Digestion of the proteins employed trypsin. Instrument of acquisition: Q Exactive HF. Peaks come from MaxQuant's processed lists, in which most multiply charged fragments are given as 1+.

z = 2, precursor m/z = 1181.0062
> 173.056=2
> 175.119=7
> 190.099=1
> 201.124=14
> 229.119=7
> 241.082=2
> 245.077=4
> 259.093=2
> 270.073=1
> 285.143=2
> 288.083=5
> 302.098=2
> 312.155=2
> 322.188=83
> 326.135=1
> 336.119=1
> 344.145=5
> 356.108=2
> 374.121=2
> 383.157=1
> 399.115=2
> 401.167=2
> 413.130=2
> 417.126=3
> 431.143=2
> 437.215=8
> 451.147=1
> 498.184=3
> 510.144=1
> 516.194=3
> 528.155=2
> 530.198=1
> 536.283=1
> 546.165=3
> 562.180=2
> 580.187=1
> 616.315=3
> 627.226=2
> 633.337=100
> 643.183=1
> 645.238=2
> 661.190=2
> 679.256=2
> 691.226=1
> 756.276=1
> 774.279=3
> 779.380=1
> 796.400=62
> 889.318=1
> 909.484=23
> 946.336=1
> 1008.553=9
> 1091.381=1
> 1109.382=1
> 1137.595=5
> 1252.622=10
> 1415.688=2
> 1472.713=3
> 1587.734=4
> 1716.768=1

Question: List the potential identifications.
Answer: DLDGDEEDGYDEVIYPVDFR 99%

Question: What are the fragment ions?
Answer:
m/z 175.119: y1 +R
m/z 322.188: y2 +F
m/z 437.215: y3 +D
m/z 536.283: y4 +V
m/z 633.337: y5 +P
m/z 796.400: y6 +Y
m/z 909.484: y7 +I
m/z 1008.553: y8 +V
m/z 1137.595: y9 +E
m/z 1252.622: y10 +D
m/z 1415.688: y11 +Y
m/z 1472.713: y12 +G
m/z 1587.734: y13 +D
m/z 1716.768: y14 +E
m/z 229.119: b2 +DL
m/z 344.145: b3 +D
m/z 401.167: b4 +G
m/z 516.194: b5 +D
m/z 645.238: b6 +E
m/z 774.279: b7 +E
m/z 946.336: b9 +DG
m/z 616.315: y5-NH3
m/z 779.380: y6-NH3
m/z 326.135: b3-H2O
m/z 383.157: b4-H2O
m/z 498.184: b5-H2O
m/z 627.226: b6-H2O
m/z 756.276: b7-H2O
m/z 1091.381: b10-H2O
m/z 201.124: a2
m/z 173.056: DG internal
m/z 241.082: EE-H2O internal
m/z 245.077: DE internal
m/z 259.093: EE internal
m/z 288.083: DGD internal
m/z 302.098: GDE internal
m/z 312.155: PVD internal
m/z 336.119: DGY internal
m/z 356.108: DEE-H2O internal
m/z 374.121: DEE internal
m/z 417.126: DGDE internal
m/z 431.143: GDEE internal
m/z 451.147: DGYD internal

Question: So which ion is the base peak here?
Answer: m/z 633.337 is labelled y5, which refers to the last 5 residues (PVDFR), charge 1+.

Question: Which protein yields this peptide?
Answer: Peptidase C14 caspase domain-containing protein (SMACR_08290, A0A8S8ZJ58), residues 223 to 242.

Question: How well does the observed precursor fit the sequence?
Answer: By calculation the m/z is 1181.0057, which means an error of +0.4 ppm.